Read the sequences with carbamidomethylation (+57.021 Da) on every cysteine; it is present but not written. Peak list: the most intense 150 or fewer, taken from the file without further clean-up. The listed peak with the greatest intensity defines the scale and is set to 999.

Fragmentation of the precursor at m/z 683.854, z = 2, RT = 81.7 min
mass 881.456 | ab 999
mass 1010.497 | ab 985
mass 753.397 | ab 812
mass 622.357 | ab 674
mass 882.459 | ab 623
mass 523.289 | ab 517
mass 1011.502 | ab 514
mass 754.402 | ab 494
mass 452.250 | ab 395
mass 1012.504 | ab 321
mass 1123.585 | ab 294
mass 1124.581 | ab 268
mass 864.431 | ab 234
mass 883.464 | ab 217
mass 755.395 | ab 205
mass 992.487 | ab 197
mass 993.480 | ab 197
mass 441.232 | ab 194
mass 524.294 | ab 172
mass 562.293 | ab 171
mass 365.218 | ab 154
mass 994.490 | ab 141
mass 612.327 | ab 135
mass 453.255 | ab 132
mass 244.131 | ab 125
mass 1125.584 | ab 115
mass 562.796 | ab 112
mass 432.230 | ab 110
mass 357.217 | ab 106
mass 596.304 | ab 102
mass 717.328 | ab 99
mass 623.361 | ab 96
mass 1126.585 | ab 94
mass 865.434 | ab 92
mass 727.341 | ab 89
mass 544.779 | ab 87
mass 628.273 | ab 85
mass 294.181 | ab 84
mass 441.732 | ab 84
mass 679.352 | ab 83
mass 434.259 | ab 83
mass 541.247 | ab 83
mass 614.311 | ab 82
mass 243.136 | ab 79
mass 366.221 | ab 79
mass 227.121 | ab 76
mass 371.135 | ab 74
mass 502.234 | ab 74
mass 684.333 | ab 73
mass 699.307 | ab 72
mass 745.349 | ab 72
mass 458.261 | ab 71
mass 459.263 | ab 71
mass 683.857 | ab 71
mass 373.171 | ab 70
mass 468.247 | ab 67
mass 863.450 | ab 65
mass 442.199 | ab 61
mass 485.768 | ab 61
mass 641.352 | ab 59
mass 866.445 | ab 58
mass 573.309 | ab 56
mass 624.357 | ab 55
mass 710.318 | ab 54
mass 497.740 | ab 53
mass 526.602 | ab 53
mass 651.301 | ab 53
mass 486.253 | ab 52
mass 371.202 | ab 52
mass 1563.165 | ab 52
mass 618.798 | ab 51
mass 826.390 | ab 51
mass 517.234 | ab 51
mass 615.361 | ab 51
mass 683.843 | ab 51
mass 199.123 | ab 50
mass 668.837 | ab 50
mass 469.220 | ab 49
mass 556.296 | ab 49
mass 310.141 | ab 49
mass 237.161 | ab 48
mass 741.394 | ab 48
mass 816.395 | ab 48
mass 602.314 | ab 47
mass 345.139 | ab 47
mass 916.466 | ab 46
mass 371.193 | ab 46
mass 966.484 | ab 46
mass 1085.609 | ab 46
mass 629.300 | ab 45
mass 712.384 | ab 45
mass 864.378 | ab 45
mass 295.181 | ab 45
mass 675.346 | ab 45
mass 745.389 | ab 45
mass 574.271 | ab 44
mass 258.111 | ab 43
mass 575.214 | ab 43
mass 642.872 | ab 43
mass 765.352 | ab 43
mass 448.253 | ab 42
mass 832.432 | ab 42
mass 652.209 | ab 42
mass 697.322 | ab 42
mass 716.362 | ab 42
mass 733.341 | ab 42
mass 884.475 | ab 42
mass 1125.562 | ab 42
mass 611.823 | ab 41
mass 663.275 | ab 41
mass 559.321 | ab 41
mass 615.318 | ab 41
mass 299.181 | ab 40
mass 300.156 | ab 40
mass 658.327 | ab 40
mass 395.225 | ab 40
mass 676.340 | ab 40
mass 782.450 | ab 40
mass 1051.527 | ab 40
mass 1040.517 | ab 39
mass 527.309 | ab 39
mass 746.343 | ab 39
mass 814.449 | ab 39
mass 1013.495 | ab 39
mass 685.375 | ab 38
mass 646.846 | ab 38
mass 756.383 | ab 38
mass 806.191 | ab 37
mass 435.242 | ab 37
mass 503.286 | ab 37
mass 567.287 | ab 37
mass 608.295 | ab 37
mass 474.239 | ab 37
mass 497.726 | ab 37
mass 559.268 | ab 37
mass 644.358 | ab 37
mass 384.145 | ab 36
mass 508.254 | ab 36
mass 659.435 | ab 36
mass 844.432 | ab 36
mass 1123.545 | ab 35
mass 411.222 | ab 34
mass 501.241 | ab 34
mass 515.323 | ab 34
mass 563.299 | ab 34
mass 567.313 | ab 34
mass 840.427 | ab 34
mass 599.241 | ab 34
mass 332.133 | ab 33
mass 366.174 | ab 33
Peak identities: 243.136 -> internal LE; 244.131 -> b3+; 294.181 -> y2+; 357.217 -> b4+; 365.218 -> y3+; 366.221 -> y3+ iso1; 371.193 -> internal LEQ; 432.230 -> y8-H2O++; 441.232 -> y8++; 441.732 -> y8++ iso1; 452.250 -> y4+; 453.255 -> y4+ iso1; 458.261 -> a5+; 468.247 -> b5-H2O+; 486.253 -> b5+; 502.234 -> internal LEQM; 523.289 -> y5+; 524.294 -> y5+ iso1; 562.293 -> y10++; 562.796 -> y10++ iso1; 563.299 -> y10++ iso2; 596.304 -> b6-H2O+; 611.823 -> y11++; 614.311 -> b6+; 615.318 -> b6+ iso1; 622.357 -> y6+; 623.361 -> y6+ iso1; 675.346 -> p-NH3++; 683.857 -> p++; 727.341 -> b7-H2O+; 745.349 -> b7+; 753.397 -> y7+; 754.402 -> y7+ iso1; 844.432 -> b8+; 863.450 -> y8-H2O+; 864.431 -> y8-NH3+; 865.434 -> y8-NH3+ iso1; 866.445 -> y8-NH3+ iso2; 881.456 -> y8+; 882.459 -> y8+ iso1; 883.464 -> y8+ iso2; 884.475 -> y8+ iso3; 992.487 -> y9-H2O+; 1010.497 -> y9+; 1011.502 -> y9+ iso1; 1012.504 -> y9+ iso2; 1123.585 -> y10+; 1124.581 -> y10+ iso1; 1125.584 -> y10+ iso2; 1126.585 -> y10+ iso3
Ranked matches: {"GSVLEQMVASAFK": 0.99}
Modifications: none | Formula: C60H99N15O19S | Calculated mass: 1365.6962 Da | Intensity explained: 67% | Bond coverage: 10 of 12 | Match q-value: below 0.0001 | Stretches of unproven order: G1-S2, F12-K13

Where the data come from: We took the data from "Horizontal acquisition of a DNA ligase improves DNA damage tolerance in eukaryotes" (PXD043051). Sample: Adineta vaga. Conditions of this sample: material: whole animal soluble protein extract. Digestion was done with trypsin. Instrument for these spectra: timsTOF Pro.